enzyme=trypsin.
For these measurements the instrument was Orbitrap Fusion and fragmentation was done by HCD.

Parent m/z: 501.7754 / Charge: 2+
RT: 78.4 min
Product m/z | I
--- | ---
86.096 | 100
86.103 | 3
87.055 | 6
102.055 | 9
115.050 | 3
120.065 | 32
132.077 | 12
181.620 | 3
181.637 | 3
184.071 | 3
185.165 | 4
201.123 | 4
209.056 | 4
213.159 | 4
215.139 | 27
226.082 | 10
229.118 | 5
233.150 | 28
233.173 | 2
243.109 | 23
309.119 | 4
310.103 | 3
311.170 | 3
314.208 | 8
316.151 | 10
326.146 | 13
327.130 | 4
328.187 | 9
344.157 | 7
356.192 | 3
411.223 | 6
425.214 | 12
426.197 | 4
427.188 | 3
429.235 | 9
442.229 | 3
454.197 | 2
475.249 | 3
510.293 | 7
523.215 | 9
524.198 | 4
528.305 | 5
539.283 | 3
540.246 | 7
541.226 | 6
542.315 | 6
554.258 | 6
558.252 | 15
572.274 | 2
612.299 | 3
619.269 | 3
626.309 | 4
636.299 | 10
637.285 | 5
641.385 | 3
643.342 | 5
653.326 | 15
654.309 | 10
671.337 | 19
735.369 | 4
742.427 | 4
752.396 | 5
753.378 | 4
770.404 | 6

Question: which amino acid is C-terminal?
That is threonine (T).

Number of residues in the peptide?
9 residues in total.

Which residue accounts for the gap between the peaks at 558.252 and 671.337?
Peak-to-peak difference 113.085; matches leucine or isoleucine (L/I), residue mass 113.084.

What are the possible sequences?
NQTVDLVLT - 99%

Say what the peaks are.
imm L/I: 86.096
a1: 87.055
y1-H2O: 102.055
y1: 120.065
int LV-CO: 185.165
int TV: 201.123
int LV: 213.159
y2-H2O: 215.139
b2-NH3: 226.082
int DL: 229.118
y2: 233.150
b2: 243.109
y3-H2O: 314.208
int TVD: 316.151
b3-H2O: 326.146
b3-NH3: 327.130
int VDL: 328.187
b3: 344.157
b4-H2O: 425.214
b4-NH3: 426.197
int TVDL: 429.235
b5-H2O: 540.246
b5-NH3: 541.226
y5-H2O: 542.315
b5: 558.252
y6-H2O: 641.385
a6: 643.342
b6-H2O: 653.326
b6-NH3: 654.309
b6: 671.337
b7-H2O: 752.396
b7-NH3: 753.378
b7: 770.404

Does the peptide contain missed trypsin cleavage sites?
No missed sites.

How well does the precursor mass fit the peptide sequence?
m/z calculated: 501.7769. Resulting error: -3.1 ppm.

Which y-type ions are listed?
y1 and y2.

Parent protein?
Phosphoenolpyruvate carboxylase 2 (PPC2, Q5GM68), residues 162 to 170 (shared; other genes: 6).